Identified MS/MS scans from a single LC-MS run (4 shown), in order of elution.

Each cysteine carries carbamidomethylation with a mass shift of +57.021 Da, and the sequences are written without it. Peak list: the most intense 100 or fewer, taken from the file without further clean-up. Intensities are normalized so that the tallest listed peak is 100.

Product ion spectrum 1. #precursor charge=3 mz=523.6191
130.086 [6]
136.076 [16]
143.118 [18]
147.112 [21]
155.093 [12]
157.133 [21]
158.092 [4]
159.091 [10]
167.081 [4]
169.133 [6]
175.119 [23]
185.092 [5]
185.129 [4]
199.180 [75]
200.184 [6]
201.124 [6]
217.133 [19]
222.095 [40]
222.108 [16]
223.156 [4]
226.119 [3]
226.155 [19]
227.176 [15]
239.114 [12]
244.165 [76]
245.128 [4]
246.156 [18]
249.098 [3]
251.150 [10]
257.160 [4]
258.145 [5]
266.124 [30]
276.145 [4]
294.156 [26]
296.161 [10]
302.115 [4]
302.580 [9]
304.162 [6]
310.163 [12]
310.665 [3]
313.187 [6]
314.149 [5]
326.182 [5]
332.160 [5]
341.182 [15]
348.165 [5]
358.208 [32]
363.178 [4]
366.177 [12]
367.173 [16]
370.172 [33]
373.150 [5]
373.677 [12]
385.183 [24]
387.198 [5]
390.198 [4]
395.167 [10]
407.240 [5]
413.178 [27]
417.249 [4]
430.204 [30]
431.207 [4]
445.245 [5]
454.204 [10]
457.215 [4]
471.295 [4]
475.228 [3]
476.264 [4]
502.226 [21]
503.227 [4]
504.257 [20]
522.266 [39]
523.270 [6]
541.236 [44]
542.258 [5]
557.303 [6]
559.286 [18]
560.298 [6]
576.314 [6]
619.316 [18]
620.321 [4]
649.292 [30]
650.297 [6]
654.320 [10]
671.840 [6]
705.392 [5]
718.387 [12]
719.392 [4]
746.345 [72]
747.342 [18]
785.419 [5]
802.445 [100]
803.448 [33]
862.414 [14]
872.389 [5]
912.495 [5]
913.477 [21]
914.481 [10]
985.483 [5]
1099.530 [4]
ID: LLSSTHQPSFLNPK
ID confidence: 99%
Protein match: ATP-dependent 6-phosphofructokinase (PFK, A0A151SHN4) | Taxon: Cajanus cajan | Order not shown by the fragments: S3-Q7, S9-F10
Fragment annotation:
130.086	y1-NH3
147.112	y1
199.180	a2
200.184	a2 iso1
226.155	y2-H2O
227.176	b2
244.165	y2
314.149	internal-PSF-H2O
332.160	internal-PSF
341.182	y3-NH3
358.208	y3
363.178	internal-HQP
367.173	internal-THQ
413.178	internal-SSTH
445.245	internal-PSFL
454.204	internal-STHQ
471.295	y4
559.286	internal-PSFLN
619.316	y11-H2O^2
671.840	y12^2
705.392	y6
785.419	y7-NH3
802.445	y7
803.448	y7 iso1
912.495	y8-H2O
913.477	y8-NH3
914.481	y8-NH3 iso1

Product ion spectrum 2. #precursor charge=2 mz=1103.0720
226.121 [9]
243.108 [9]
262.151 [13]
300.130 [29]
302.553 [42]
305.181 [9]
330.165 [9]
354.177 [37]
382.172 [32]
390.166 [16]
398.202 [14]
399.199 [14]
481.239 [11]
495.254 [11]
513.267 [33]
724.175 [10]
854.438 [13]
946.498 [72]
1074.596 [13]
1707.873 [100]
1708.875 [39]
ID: NGAGVVPYELMKPFSGPGVTGK
ID confidence: 90%
Protein match: Lipoxygenase (KK1_043046, A0A151R074) | Taxon: Cajanus cajan | Order not shown by the fragments: N1-A3, P7-M11, P13-V19, T20-K22
Fragment annotation:
243.108	b3
300.130	b4
305.181	y3
382.172	b5-NH3
390.166	internal-PYE
399.199	b5
481.239	b6-NH3
854.438	y16^2
946.498	y10
1074.596	y11
1707.873	y16
1708.875	y16 iso1

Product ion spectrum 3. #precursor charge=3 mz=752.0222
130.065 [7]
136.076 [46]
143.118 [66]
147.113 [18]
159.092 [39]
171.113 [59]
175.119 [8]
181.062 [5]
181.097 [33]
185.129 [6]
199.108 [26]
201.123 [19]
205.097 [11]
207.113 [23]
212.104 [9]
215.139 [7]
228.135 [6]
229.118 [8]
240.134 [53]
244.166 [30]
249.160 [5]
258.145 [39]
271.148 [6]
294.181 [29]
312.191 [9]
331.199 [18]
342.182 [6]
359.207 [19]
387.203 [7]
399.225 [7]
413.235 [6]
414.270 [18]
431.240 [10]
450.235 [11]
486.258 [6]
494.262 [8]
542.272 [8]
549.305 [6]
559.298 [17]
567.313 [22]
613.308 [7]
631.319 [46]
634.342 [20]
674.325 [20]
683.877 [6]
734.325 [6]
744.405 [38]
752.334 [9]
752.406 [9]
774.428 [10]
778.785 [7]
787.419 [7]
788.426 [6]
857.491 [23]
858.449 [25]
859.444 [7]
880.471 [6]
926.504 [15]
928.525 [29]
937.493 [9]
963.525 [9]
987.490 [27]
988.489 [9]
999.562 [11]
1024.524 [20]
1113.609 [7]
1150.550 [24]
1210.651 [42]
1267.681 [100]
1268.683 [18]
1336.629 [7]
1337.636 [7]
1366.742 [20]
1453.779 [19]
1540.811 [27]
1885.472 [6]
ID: FGVQQGTAEWYEALDQHFK
ID confidence: 99%
Protein match: Glycoside hydrolase 123 catalytic domain-containing protein (KK1_019176, A0A151TC21) | Taxon: Cajanus cajan | Order not shown by the fragments: F1-G2, V3-E9, A13-L14
Fragment annotation:
136.076	Imm-Y
147.113	y1
159.092	Imm-W
205.097	b2
294.181	y2
431.240	y3
542.272	b5-H2O
559.298	y4
674.325	y5
858.449	y7
987.490	y8
988.489	y8 iso1
1150.550	y9
1336.629	y10
1337.636	y10 iso1

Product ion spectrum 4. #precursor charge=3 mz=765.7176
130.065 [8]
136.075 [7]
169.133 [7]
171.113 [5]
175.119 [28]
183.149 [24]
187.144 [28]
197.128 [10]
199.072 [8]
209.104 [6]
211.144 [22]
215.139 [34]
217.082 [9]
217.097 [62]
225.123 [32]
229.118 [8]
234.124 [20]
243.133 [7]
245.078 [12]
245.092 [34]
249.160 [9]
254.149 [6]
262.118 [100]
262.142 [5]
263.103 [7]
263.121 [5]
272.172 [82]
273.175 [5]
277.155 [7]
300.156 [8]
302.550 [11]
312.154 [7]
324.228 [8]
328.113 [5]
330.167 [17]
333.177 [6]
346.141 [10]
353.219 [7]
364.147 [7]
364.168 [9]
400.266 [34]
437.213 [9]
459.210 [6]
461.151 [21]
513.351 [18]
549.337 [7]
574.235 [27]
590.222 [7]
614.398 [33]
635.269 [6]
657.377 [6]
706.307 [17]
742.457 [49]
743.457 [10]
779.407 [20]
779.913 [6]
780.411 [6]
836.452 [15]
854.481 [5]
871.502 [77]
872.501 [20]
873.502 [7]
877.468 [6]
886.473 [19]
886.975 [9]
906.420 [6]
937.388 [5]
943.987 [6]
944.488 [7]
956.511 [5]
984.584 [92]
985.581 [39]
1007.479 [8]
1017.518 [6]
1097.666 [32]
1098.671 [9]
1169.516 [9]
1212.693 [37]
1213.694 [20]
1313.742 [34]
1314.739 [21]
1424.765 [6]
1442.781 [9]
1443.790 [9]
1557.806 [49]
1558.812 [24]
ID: FNFDTIDETDILEQTLKPR
ID confidence: 90%
Protein match: Uncharacterized protein (KK1_035679, A0A151RK16) | Taxon: Cajanus cajan | Order not shown by the fragments: F1-N2, T5-I6
Fragment annotation:
175.119	y1
187.144	internal-TI-CO
197.128	internal-TI-H2O
199.072	internal-DT-H2O
215.139	internal-TI
217.082	internal-DT
225.123	internal-LE-H2O
229.118	internal-ID
234.124	a2
243.133	internal-LE
245.078	internal-DE
245.092	b2-NH3
262.118	b2
263.103	internal-FD
263.121	b2 iso1
272.172	y2
273.175	y2 iso1
312.154	internal-DTI-H2O
330.167	internal-DTI
400.266	y3
459.210	internal-TIDE
461.151	internal-DETD
513.351	y4
549.337	y9^2
614.398	y5
657.377	y11^2
742.457	y6
743.457	y6 iso1
779.407	y13^2
779.913	y13^2 iso1
780.411	y13^2 iso2
871.502	y7
872.501	y7 iso1
873.502	y7 iso2
877.468	y15-H2O^2
886.473	y15^2
886.975	y15^2 iso1
943.987	y16^2
944.488	y16^2 iso1
984.584	y8
985.581	y8 iso1
1017.518	y17^2
1097.666	y9
1098.671	y9 iso1
1212.693	y10
1213.694	y10 iso1
1313.742	y11
1314.739	y11 iso1
1424.765	y12-H2O
1442.781	y12
1443.790	y12 iso1
1557.806	y13
1558.812	y13 iso1

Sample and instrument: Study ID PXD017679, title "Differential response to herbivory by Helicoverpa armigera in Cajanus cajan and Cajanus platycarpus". Organism(s): Cajanus cajan. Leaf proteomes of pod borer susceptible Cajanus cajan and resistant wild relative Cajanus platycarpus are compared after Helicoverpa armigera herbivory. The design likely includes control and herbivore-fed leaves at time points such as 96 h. Conditions of this sample: material: leaf. The proteins underwent trypsin digestion. Acquisition instrument: Q Exactive HF.